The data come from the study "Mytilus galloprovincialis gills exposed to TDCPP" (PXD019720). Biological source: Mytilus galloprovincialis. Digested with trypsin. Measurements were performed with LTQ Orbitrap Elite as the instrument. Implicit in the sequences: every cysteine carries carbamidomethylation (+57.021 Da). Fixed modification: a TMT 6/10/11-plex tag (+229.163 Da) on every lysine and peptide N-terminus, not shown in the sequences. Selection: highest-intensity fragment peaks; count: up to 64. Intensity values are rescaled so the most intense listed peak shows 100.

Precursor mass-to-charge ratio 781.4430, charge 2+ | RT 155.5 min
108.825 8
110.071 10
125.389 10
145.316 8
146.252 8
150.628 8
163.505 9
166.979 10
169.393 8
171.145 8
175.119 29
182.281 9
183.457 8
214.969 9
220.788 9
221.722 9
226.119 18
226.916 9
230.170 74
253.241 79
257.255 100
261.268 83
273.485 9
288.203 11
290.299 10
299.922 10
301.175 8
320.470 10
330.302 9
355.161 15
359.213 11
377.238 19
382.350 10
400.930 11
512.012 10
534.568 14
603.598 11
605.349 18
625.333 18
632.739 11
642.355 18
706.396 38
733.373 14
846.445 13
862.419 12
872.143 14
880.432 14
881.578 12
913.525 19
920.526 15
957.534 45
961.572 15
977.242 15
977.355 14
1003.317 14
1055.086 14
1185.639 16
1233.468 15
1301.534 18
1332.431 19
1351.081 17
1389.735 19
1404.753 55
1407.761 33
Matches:
  FLDTLTPQEIR | 99%
Mods: only the fixed ones | Formula: C68[13C]4H117N16[15N]O21 | Monoisotopic mass: 1560.8714 Da | Backbone bonds with an ion: 6 of 10 | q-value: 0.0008 | Protein match: DUF4200 domain-containing protein (MGAL_10B056107, A0A8B6DXH9) | Order not fixed by the main ion series: L2-D3, L5-T6, P7-E9
Fragment assignments: 175.12 is y1 | 288.20 is y2 | 642.36 is y5 | 957.53 is y8 | 1185.64 is y10 | 377.24 is b1 | 605.35 is b3 | 706.40 is b4 | 920.53 is b6 | 625.33 is y5-NH3 | 230.17 is cleaved tag